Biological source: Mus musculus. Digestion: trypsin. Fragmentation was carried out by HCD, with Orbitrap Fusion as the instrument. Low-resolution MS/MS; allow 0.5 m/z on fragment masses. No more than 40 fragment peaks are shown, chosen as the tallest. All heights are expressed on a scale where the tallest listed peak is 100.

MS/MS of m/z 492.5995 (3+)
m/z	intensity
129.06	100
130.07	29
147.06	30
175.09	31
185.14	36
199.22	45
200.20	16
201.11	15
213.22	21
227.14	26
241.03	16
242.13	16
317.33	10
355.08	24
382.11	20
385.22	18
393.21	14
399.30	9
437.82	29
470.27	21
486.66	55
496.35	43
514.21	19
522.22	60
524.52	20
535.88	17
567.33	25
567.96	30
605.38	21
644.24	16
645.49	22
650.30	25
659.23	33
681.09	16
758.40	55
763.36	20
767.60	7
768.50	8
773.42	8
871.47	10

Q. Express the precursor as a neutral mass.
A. 1474.777 Da, which is the difference m/z − 1.00728 multiplied by 3.

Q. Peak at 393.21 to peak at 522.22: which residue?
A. gap=129.01; residue=glutamate (E); residue mass=129.04

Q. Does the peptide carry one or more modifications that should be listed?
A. No.

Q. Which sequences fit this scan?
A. QENIVELKEAFR (confidence 99%)

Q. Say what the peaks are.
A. {"y1+": 175.09, "b2-NH3+": 241.03, "b3-NH3+": 355.08, "y6++": 382.11, "y3+": 393.21, "y7-H2O++": 437.82, "prec-H2O+++": 486.66, "y8++": 496.35, "y4+": 522.22, "b5-NH3+": 567.33, "y5+": 650.30, "y6+": 763.36}

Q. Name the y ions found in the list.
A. y1, y3, y4, y5, y6 and y8.

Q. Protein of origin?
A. Cyclin-dependent kinase-like 5 (Cdkl5, Q3UTQ8), residues 69 to 80.